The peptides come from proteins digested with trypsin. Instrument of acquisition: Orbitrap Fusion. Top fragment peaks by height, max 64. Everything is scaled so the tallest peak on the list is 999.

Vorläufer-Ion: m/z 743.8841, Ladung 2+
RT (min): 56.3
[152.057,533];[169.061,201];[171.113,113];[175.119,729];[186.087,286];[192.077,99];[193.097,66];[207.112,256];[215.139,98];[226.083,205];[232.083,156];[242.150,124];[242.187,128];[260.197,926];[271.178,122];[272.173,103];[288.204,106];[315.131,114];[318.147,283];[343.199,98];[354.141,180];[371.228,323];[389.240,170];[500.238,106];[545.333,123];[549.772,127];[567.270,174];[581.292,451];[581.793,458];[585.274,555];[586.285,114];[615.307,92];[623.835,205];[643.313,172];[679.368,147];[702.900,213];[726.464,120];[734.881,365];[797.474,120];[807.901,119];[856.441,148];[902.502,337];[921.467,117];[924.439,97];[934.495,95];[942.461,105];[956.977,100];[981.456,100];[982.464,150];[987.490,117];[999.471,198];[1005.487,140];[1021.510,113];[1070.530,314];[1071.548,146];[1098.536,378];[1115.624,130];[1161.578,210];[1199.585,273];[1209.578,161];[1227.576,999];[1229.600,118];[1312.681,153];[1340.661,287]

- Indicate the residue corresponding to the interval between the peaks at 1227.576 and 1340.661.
  Taking the difference yields 113.085, in agreement with leucine or isoleucine (L/I), residue mass 113.084.

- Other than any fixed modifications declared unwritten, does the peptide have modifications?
  No modifications to list.

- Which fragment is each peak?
  1227.576 (b(11)+); 260.197 (y(2)+); 585.274 (b(5)+); 1098.536 (b(10)+); 734.881 (precursor-H2O++); 902.502 (y(8)+); 371.228 (y(3)-H2O+); 1340.661 (b(12)+); 186.087 (QG internal); 318.147 (PYG internal); 1199.585 (a(11)+); 226.083 (b(2)-H2O+); 999.471 (b(9)+); 354.141 (b(3)-H2O+); 567.270 (b(5)-H2O+); 643.313 (PPYGVE internal); 389.240 (y(3)+); 1209.578 (b(11)-H2O+); 679.368 (y(12)++); 1115.624 (y(10)+); 242.187 (y(2)-H2O+); 549.772 (b(10)++); 545.333 (y(5)+); 500.238 (b(9)++); 981.456 (b(9)-H2O+); 924.439 (b(8)-H2O+)

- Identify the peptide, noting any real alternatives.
  ENQGRPPYGVELK
Match probability: 99%
Could also be: -

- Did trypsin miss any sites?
  No missed cleavages.

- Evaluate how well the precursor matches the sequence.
  Theoretical m/z 743.8861; mass error -2.7 ppm.

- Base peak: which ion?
  It is b(11)+ at m/z 1227.576: the first 11 residues (ENQGRPPYGVE), charge 1+.